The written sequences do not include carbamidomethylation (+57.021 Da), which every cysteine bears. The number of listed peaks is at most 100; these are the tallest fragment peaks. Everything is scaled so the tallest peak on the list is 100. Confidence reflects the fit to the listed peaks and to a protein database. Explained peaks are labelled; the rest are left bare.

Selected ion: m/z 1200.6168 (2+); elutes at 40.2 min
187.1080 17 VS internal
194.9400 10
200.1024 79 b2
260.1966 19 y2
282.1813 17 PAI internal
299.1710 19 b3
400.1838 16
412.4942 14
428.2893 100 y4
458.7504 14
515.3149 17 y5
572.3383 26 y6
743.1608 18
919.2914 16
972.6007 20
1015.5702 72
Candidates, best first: {"AQVSGQGDSLHEHIANLAGSPAIK": "probable, 90%"}
Mods: none
Monoisotopic mass: 2399.2193 Da
Precursor mass error: -0.1 ppm
Bond coverage: 6 of 23
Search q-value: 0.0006
Order not fixed by the main ion series: A1-Q2, S4-A18, P21-A22, I23-K24

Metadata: The digest was prepared with trypsin. Peptides were fragmented with HCD and the spectra were recorded on Q Exactive.